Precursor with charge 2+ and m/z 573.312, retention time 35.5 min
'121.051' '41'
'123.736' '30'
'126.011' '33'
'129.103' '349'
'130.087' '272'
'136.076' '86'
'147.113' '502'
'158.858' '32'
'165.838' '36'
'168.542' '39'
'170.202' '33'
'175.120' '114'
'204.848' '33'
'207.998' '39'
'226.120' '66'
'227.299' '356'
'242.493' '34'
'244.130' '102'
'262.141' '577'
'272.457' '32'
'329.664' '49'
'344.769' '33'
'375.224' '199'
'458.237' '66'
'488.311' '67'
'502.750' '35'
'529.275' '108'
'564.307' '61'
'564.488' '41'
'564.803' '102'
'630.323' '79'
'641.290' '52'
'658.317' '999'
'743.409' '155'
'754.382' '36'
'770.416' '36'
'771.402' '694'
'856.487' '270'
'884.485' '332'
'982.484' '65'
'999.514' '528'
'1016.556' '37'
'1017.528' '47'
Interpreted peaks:
147.11,y1
262.14,y2
375.22,y3
488.31,y4
458.24,b4
529.28,b5
658.32,b6
329.66,b6++
771.40,b7
884.49,b8
999.51,b9
129.10,y1-H2O
130.09,y1-NH3
244.13,y2-H2O
641.29,b6-NH3
754.38,b7-NH3
982.48,b9-NH3
630.32,a6
743.41,a7
856.49,a8
564.31,precursor-H2O++
564.80,precursor-NH3++
Putative IDs:
- RATEAEILDK (confidence 0.99)
Elemental formula: C48H84N14O18; Calculated monoisotopic mass: 1144.6088 Da; Bond coverage: 6 of 9; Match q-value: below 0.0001; Residues whose order the peaks leave open: R1-E4

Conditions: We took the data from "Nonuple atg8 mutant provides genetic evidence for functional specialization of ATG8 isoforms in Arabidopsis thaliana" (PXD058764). The material is from Arabidopsis thaliana. Cleavage enzyme: trypsin. How were the spectra acquired? On Orbitrap Exploris 480, using HCD.